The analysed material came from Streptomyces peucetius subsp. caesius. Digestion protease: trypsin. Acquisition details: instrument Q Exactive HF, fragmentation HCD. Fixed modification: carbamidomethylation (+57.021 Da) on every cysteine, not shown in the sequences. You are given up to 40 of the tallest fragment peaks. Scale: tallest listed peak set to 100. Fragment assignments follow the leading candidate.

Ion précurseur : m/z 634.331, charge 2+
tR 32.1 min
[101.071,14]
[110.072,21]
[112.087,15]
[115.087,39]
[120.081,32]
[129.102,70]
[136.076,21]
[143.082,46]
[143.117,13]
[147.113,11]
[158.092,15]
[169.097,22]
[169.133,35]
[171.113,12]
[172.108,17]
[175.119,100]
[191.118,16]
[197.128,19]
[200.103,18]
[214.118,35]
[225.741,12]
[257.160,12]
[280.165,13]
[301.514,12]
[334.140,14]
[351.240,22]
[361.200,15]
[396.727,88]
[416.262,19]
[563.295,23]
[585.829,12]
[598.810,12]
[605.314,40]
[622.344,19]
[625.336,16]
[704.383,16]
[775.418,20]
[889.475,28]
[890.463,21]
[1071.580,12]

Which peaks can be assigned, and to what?
y1 +R = 175.12, y5 = 622.34, y7++ +AV = 396.73, y10++ +AFD = 563.30, y11++ +A = 598.81, b2 +AA = 143.08, b3 +A = 214.12, y1-NH3 = 158.09, y5-NH3 = 605.31, y6-NH3 = 704.38, y7-NH3 = 775.42, y8-H2O = 889.48, a2 = 115.09, int AV-CO = 143.12, int AV = 171.11, int AFD = 334.14, Imm-R-NH3 = 112.09, Imm-F = 120.08, Imm-Y = 136.08

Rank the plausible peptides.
{"AAAFDAVGAYRR": "99%"}

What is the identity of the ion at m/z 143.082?
The peak at m/z 143.082 is b2: the first 2 residues (AA), charge 1+.